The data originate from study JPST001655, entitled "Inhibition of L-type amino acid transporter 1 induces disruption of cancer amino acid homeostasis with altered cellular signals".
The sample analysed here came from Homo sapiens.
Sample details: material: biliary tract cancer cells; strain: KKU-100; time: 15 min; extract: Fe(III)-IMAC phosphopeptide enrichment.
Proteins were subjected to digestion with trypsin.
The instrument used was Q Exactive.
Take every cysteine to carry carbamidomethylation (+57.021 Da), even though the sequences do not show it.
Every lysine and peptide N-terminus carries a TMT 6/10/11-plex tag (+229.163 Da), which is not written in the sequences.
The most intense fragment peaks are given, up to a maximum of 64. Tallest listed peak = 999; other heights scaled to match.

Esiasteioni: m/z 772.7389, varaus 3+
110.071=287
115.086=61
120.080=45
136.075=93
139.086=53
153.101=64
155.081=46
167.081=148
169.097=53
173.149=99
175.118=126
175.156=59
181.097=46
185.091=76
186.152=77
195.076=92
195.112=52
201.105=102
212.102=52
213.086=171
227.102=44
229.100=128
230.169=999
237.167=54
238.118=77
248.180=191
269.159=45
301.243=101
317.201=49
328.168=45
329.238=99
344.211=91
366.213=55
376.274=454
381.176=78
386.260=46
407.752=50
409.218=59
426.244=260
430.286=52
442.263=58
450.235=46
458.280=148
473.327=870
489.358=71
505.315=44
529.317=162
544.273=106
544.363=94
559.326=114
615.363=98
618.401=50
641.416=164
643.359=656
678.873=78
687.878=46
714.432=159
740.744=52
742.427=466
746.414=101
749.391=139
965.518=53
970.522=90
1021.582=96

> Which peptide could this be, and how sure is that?
1) VEANVPMVQPDVS[+79.9663]PAPK (confidence 99%)

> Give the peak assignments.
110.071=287 [unassigned]
115.086=61 [unassigned]
120.080=45 [unassigned]
136.075=93 [unassigned]
139.086=53 [unassigned]
153.101=64 [unassigned]
155.081=46 [unassigned]
167.081=148 [unassigned]
169.097=53 [PA internal]
173.149=99 [unassigned]
175.118=126 [unassigned]
175.156=59 [unassigned]
181.097=46 [unassigned]
185.091=76 [PD-CO internal]
186.152=77 [unassigned]
195.076=92 [unassigned]
195.112=52 [unassigned]
201.105=102 [PM-CO internal]
212.102=52 [unassigned]
213.086=171 [PD internal]
227.102=44 [unassigned]
229.100=128 [PM internal]
230.169=999 [whole tag]
237.167=54 [y2++]
238.118=77 [unassigned]
248.180=191 [unassigned]
269.159=45 [unassigned]
301.243=101 [a1+]
317.201=49 [unassigned]
328.168=45 [VPM internal]
329.238=99 [b1+]
344.211=91 [unassigned]
366.213=55 [unassigned]
376.274=454 [y1+]
381.176=78 [unassigned]
386.260=46 [unassigned]
407.752=50 [unassigned]
409.218=59 [unassigned]
426.244=260 [unassigned]
430.286=52 [a2+]
442.263=58 [unassigned]
450.235=46 [unassigned]
458.280=148 [b2+]
473.327=870 [y2+]
489.358=71 [unassigned]
505.315=44 [unassigned]
529.317=162 [b3+]
544.273=106 [unassigned]
544.363=94 [y3+]
559.326=114 [unassigned]
615.363=98 [a4+]
618.401=50 [unassigned]
641.416=164 [y4+]
643.359=656 [b4+]
678.873=78 [unassigned]
687.878=46 [unassigned]
714.432=159 [a5+]
740.744=52 [unassigned]
742.427=466 [b5+]
746.414=101 [unassigned]
749.391=139 [unassigned]
965.518=53 [unassigned]
970.522=90 [b7+]
1021.582=96 [y8-H3PO4+]

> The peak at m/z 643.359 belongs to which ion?
m/z 643.359 is due to b4+, that is, the first 4 residues (VEAN), charge 1+.

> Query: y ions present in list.
y1, y2, y3 and y4.

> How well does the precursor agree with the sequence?
The m/z calculates to 772.7407, so the error is -2.3 ppm.